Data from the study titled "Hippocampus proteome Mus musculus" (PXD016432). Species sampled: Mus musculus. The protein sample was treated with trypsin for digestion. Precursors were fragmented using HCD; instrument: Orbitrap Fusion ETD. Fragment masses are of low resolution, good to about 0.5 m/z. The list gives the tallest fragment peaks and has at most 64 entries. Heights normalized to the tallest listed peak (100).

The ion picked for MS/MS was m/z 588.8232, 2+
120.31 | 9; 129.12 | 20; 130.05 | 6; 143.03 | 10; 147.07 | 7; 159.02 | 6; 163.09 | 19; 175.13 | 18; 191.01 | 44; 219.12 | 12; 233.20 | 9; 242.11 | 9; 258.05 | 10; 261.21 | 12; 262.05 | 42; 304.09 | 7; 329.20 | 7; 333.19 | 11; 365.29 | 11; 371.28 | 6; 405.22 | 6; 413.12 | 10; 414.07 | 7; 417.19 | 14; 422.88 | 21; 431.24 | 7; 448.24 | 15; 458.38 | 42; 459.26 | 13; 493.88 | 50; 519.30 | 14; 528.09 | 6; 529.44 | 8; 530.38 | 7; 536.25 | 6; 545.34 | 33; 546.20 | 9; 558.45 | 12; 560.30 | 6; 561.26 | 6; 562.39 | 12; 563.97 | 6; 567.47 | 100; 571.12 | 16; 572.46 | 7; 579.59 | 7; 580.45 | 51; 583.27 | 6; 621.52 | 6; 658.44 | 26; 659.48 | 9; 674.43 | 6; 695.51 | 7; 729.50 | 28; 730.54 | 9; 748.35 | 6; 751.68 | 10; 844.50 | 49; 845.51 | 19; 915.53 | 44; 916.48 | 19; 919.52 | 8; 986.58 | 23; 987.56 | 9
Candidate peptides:
1) (carb)-FAADAIKLER (prob. 90%)
Mods: carbamylation on the N-terminus
Formula: C52H85N15O16
Mass error: +1.7 ppm
Explained intensity: 56%
Bonds covered: 9 of 9
Protein: Transaldolase (Taldo1, Q93092)
Taxon: Mus musculus
Precursor neutral mass: 1175.632 Da
What each peak is: [(163.09, "a1+"), (175.13, "y1+"), (191.01, "b1+"), (262.05, "b2+"), (304.09, "y2+"), (333.19, "b3+"), (365.29, "y6++"), (417.19, "y3+"), (422.88, "y7++"), (448.24, "b4+"), (458.38, "y8++"), (493.88, "y9++"), (519.30, "b5+"), (545.34, "y4+"), (546.20, "y4+ isotope"), (658.44, "y5+"), (659.48, "y5+ isotope"), (729.50, "y6+"), (730.54, "y6+ isotope"), (844.50, "y7+"), (845.51, "y7+ isotope"), (915.53, "y8+"), (916.48, "y8+ isotope"), (986.58, "y9+"), (987.56, "y9+ isotope")]